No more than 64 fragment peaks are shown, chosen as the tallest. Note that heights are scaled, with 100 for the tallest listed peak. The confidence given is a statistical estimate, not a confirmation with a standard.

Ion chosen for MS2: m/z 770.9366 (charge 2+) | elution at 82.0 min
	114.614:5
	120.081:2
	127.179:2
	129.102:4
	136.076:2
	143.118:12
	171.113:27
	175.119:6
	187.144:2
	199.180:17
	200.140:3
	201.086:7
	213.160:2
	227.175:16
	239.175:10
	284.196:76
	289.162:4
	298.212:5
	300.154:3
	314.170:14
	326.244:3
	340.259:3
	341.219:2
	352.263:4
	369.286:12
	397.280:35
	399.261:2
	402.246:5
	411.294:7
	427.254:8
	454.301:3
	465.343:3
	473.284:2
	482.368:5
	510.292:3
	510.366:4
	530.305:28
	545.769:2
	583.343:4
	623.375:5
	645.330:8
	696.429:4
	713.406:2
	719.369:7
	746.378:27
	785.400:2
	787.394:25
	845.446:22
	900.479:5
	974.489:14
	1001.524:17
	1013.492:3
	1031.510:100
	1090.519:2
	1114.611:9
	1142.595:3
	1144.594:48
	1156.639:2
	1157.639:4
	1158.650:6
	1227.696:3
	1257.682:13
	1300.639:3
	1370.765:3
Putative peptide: AEILITIPEGLSER (fairly high)
Molecular formula: C68H117N17O23
Error: +5.1 ppm
Matched intensity: 15%
Backbone bonds with an ion: 7 of 13
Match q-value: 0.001
Organism: Paracoccus denitrificans
Precursor neutral mass: 1539.859 Da
Order taken from the database: A1-E2, P8-E13
Fragment ions:
175.119 y1
201.086 b2
314.170 b3
399.261 a4
427.254 b4
623.375 b6-H2O
787.394 y7
900.479 y8
1001.524 y9
1114.611 y10
1227.696 y11

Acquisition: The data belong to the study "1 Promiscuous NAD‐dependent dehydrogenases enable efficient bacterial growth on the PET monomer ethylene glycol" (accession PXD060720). The sample originates from Paracoccus denitrificans SD1. Recorded for this sample: material: cells. Protein digestion was performed with trypsin. Fragmentation by HCD; spectra measured on Orbitrap Exploris 480.